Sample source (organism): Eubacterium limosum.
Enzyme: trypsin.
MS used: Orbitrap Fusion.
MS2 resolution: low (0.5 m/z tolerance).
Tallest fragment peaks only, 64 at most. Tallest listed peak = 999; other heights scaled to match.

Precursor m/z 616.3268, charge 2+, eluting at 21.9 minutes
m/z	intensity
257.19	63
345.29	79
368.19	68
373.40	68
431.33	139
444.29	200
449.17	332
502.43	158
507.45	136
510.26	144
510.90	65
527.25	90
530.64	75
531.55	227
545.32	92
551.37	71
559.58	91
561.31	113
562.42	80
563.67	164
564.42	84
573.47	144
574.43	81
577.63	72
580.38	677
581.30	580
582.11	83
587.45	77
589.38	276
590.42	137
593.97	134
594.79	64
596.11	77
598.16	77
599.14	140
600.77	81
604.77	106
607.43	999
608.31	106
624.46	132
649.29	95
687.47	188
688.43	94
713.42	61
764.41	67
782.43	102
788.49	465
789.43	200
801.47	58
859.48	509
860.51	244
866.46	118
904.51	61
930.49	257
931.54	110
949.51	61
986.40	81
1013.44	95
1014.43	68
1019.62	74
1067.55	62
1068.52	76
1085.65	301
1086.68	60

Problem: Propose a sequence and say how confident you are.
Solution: LGMAATNAANAVK
Confidence: near certain

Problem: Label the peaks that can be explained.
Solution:
345.29: a4
373.40: b4
431.33: y4
444.29: b5
502.43: y5
527.25: b6-H2O
531.55: y11++
545.32: b6
573.47: y6
607.43: parent-H2O++
687.47: y7
688.43: y7 13C
713.42: b8-NH3
788.49: y8
789.43: y8 13C
801.47: b9
859.48: y9
860.51: y9 13C
930.49: y10
931.54: y10 13C
986.40: b11
1067.55: b12-H2O
1068.52: b12-NH3
1085.65: b12
1086.68: b12 13C

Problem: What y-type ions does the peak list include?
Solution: y4, y5, y6, y7, y8, y9, y10 and y11.

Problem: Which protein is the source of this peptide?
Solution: DsrE/DsrF-like family protein (B2M23_10495, A0AAC9W3I8), residues 13 to 25.

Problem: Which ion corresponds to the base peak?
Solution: The ion parent-H2O++ accounts for m/z 607.43: the whole peptide after loss of water.